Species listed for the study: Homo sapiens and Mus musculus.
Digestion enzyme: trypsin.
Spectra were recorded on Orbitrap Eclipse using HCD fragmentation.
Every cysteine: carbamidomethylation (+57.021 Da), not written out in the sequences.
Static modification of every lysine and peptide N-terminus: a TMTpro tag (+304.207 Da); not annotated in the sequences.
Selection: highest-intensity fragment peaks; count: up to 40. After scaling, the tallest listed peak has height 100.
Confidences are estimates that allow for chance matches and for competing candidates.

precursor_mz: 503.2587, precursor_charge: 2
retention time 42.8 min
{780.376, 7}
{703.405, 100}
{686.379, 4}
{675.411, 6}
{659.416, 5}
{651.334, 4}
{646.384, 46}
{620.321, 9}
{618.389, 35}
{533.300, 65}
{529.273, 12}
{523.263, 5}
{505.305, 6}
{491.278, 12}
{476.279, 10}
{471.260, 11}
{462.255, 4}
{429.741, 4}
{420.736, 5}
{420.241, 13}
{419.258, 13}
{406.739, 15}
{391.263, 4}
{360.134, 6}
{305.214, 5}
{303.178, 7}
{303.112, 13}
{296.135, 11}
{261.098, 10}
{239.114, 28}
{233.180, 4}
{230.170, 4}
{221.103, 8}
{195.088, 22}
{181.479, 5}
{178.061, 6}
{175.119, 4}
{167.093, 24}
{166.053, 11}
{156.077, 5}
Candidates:
- NGGLGHM[Oxidation] 0.99
Modified residues: oxidation on M7 | Elemental formula: C35[13C]7H69N11[15N]2O13S | Calculated mass: 1004.5034 Da | Precursor mass error: -0.6 ppm | Matched intensity: 76% | Bond coverage: 6 of 6 | Observed mass: 1004.503 Da | Termini: one end was not made by the enzyme | Residues the ladder does not order: none
Explained peaks:
{780.376, 7} ?
{703.405, 100} b5
{686.379, 4} b5-NH3
{675.411, 6} a5
{659.416, 5} ?
{651.334, 4} ?
{646.384, 46} b4
{620.321, 9} ?
{618.389, 35} a4
{533.300, 65} b3
{529.273, 12} ?
{523.263, 5} y6-CH4SO
{505.305, 6} a3
{491.278, 12} ?
{476.279, 10} b2
{471.260, 11} p-CH4SO 2+
{462.255, 4} ?
{429.741, 4} ?
{420.736, 5} b6 2+
{420.241, 13} ?
{419.258, 13} b1
{406.739, 15} ?
{391.263, 4} a1
{360.134, 6} y3
{305.214, 5} tag ion
{303.178, 7} ?
{303.112, 13} y2
{296.135, 11} y3-CH4SO
{261.098, 10} ?
{239.114, 28} y2-CH4SO
{233.180, 4} ?
{230.170, 4} ?
{221.103, 8} ?
{195.088, 22} int GH
{181.479, 5} ?
{178.061, 6} ?
{175.119, 4} ?
{167.093, 24} int GH-CO
{166.053, 11} y1
{156.077, 5} ?